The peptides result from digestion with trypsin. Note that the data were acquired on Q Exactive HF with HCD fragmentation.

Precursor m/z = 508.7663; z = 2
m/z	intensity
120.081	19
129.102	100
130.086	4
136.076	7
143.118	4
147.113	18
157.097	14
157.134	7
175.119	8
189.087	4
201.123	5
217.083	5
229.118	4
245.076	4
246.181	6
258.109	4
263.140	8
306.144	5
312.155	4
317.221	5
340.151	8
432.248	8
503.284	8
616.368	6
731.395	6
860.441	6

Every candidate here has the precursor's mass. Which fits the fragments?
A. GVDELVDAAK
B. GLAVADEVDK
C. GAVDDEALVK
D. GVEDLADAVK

Choose D, GVEDLADAVK. The b and y ion matches total 5 for A, 1 for B, 2 for C and 9 for D.

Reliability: near certain
Marked peaks: 129.102 a2, 130.086 y1-NH3, 147.113 y1, 157.097 b2, 201.123 internal VE-CO, 217.083 internal ED-CO, 229.118 internal VE, 245.076 internal ED, 246.181 y2, 258.109 internal ADA, 317.221 y3, 432.248 y4, 503.284 y5, 616.368 y6, 731.395 y7, 860.441 y8